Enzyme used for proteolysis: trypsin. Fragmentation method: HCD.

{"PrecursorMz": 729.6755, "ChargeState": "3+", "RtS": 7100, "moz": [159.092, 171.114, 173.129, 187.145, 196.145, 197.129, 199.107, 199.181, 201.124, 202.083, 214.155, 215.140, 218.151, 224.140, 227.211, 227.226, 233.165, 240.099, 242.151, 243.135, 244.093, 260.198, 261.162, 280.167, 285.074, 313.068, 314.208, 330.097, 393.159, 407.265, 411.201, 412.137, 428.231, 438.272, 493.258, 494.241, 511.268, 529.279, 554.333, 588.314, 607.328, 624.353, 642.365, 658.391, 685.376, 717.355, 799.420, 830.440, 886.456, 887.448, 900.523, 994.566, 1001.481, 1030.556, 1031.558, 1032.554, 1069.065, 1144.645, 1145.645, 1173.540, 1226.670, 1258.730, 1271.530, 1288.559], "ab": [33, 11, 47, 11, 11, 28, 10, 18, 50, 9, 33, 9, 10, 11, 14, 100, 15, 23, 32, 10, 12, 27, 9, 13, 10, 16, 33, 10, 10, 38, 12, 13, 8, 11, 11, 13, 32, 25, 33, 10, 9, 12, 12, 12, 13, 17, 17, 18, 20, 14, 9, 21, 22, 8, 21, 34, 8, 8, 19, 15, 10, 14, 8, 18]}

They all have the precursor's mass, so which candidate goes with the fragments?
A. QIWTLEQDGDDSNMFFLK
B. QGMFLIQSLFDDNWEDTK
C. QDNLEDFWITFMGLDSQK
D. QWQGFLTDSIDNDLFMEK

Candidate A. The number of matched b and y ions is 13 for A, 1 for B, 1 for C and 0 for D.

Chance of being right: 99%
Marked peaks: 407.265: y3, 214.155: a2, 554.333: y4, 159.092: immonium W, 511.268: b4-H2O, 242.151: b2, 260.198: y2, 529.279: b4, 1001.481: y8, 886.456: y7, 1288.559: y11, 799.420: y6, 1173.540: y10, 685.376: y5, 624.353: b5-H2O, 642.365: b5, 411.201: b3-NH3, 224.140: b2-H2O, 393.159: internal-NMF, 1271.530: y11-NH3, 428.231: b3